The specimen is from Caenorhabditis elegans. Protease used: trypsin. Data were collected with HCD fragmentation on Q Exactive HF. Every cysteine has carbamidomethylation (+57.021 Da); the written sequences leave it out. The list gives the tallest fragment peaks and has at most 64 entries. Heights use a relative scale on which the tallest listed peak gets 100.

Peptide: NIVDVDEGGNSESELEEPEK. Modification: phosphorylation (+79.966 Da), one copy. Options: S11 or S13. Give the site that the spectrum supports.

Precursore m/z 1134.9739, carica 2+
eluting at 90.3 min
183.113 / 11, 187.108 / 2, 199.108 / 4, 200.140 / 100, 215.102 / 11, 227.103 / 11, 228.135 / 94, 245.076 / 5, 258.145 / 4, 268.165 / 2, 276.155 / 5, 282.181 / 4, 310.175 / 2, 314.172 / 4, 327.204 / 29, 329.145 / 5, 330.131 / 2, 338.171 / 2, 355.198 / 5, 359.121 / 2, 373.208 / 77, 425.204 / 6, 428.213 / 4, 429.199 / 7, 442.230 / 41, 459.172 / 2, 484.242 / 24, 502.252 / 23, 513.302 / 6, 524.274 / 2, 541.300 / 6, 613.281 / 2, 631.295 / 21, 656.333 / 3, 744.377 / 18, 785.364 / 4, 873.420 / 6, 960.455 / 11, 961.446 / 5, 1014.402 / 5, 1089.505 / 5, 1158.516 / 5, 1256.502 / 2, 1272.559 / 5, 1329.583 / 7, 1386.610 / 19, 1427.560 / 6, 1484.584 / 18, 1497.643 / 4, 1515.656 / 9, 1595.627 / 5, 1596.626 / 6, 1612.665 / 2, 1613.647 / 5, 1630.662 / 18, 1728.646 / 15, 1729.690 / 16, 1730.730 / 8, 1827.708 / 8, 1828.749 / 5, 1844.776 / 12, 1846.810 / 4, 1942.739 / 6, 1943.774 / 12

On the basis of y8 at 960.455 and y9 at 1089.505, the site that fits is S11, not S13. With the modification at S11, the peptide reads NIVDVDEGGNS(ph)ESELEEPEK.

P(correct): 99%
Peak assignments: 187.11: int(VD-CO); 199.11: int(EP-CO); 200.14: a2; 215.10: int(VD); 227.10: int(EP); 228.14: b2; 245.08: int(DE); 258.15: y2-H2O; 276.16: y2; 310.18: b3-NH3; 314.17: int(VDV); 327.20: b3; 330.13: int(DVD); 355.20: y3-H2O; 359.12: int(DEGG); 373.21: y3; 425.20: b4-NH3; 429.20: int(VDVD); 442.23: b4; 459.17: int(DVDE); 484.24: y4-H2O; 502.25: y4; 513.30: a5; 524.27: b5-NH3; 541.30: b5; 613.28: y5-H2O; 631.30: y5; 656.33: b6; 744.38: y6; 785.36: b7; 873.42: y7; 960.46: y8; 1089.51: y9; 1158.52: y10-H3PO4; 1256.50: y10; 1272.56: y11-H3PO4; 1329.58: y12-H3PO4; 1386.61: y13-H3PO4; 1427.56: y12; 1484.58: y13; 1515.66: y14-H3PO4; 1595.63: y14-H2O; 1596.63: y14-H2O iso1; 1630.66: y15-H3PO4; 1728.65: y15; 1827.71: y16; 1844.78: y17-H3PO4; 1942.74: y17